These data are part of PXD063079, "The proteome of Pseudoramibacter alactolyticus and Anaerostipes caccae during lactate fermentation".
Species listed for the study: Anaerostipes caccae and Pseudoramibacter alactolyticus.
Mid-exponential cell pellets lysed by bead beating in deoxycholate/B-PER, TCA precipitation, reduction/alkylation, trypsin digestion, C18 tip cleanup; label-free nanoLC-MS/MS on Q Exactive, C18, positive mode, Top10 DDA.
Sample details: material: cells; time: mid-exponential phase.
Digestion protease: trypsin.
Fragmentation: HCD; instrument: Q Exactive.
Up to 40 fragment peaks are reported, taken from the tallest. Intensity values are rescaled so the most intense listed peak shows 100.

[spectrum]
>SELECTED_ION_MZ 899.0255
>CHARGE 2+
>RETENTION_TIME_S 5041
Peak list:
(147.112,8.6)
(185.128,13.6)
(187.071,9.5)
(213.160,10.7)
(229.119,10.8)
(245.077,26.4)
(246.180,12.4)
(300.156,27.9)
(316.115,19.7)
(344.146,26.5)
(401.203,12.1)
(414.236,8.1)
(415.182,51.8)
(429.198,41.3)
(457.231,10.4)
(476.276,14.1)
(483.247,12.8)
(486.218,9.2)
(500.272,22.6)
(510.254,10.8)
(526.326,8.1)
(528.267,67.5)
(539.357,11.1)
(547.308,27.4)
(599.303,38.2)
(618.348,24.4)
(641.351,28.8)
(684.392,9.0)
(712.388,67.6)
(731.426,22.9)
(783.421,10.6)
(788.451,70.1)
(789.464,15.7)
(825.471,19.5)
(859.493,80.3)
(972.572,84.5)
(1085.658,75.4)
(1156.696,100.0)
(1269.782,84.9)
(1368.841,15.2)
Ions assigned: 147.11 y1 +K, 246.18 y2 +V, 476.28 y4 +TE, 547.31 y5 +A, 618.35 y6 +A, 731.43 y7 +L, 788.45 y8 +G, 859.49 y9 +A, 972.57 y10 +I, 1085.66 y11 +I, 1156.70 y12 +A, 1269.78 y13 +I, 1368.84 y14 +V, 185.13 b2 +IA, 300.16 b3 +D, 429.20 b4 +E, 528.27 b5 +V, 641.35 b6 +I, 712.39 b7 +A, 825.47 b8 +I, 510.25 b5-H2O, 401.20 a4, 500.27 a5, 684.39 a7, 187.07 int(AD), 213.16 int(VI), 229.12 int(EV), 245.08 int(DE), 316.12 int(ADE), 344.15 int(DEV), 415.18 int(ADEV), 457.23 int(DEVI)
Assignment: IADEVIAIIAGLAATEVK
Estimated probability: 0.99
Error: +3.9 ppm
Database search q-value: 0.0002
Organism: Anaerostipes caccae
Measured neutral mass: 1796.036 Da
Order not shown by the fragments: I1-A2, T15-E16